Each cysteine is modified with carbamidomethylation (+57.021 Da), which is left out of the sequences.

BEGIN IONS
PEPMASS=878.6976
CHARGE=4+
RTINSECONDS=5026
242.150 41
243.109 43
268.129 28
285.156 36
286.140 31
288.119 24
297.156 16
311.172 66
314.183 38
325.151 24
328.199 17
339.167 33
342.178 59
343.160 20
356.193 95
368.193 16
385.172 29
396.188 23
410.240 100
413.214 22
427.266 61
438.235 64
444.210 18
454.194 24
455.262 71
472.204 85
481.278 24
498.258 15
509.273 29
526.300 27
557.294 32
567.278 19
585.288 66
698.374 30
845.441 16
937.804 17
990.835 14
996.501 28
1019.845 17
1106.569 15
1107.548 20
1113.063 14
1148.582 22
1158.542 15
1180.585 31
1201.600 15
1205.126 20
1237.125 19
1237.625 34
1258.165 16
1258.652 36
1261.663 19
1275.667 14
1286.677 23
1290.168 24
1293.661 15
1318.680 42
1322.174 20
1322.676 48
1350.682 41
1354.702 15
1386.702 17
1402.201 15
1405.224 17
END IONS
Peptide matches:
1) LGANVASAQGPTGLGKYLM(ox)RSPTGEIIFGGETM(ox)R: about even
Matched peaks: 1322.174 y24++, 1350.682 y25++, 1019.845 y29+++, 242.150 b3, 356.193 b4, 455.262 b5, 526.300 b6, 1237.125 b25++, 1290.168 y24-CH4SO++, 1318.680 y25-CH4SO++, 339.167 b4-NH3, 438.235 b5-NH3, 509.273 b6-NH3, 1106.569 b13-H2O, 1107.548 b13-NH3, 328.199 a4, 427.266 a5, 243.109 int(GAN), 268.129 int(SPT-H2O), 285.156 int(ANV), 286.140 int(SPT), 288.119 int(TGE), 342.178 int(GANV), 343.160 int(SPTG), 385.172 int(PTGE), 498.258 int(PTGEI), 1237.625 b25++ 13C, 1322.676 y24++ 13C

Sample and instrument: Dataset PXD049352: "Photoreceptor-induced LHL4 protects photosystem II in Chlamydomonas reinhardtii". Sample species: Chlamydomonas reinhardtii. Digestion: trypsin. Spectra were acquired on Orbitrap Exploris 480.